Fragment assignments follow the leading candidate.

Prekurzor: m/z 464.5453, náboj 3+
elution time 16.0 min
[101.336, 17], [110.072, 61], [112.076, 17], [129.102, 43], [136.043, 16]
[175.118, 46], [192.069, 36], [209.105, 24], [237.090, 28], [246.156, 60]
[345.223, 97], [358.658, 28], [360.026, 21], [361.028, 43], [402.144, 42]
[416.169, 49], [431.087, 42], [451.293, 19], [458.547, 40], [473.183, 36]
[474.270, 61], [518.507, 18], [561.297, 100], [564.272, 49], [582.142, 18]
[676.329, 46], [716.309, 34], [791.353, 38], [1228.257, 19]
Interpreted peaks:
mz,ion
175.118,y1 +R
246.156,y2 +A
345.223,y3 +V
474.270,y4 +E
561.297,y5 +S
676.329,y6 +D
791.353,y7 +D
564.272,y10²⁺ +HAK
402.144,b3 +M[+31.9898]TH
473.183,b4 +A
237.090,b4²⁺
716.309,b6 +KD
358.658,b6²⁺
416.169,b7²⁺ +D
136.043,a1
458.547,p-H2O³⁺
209.105,internal HA
110.072,imm H
Call: M[+31.9898]THAKDDSEVAR
Confidence: 90%
Lower-ranked matches: none
Modified residues: dioxidation on M1; Chemical formula: C54H90N18O23S; Mass error: -0.4 ppm; Bond coverage: 10 of 11; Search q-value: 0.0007; Protein: External NADH-ubiquinone oxidoreductase 1, mitochondrial (NDE1, P40215); Organism: Saccharomyces cerevisiae

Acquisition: The sample derives from Saccharomyces cerevisiae. Recorded for this sample: material: mitochondria. The proteins were cleaved with trypsin. MS/MS acquired on Orbitrap Exploris 480.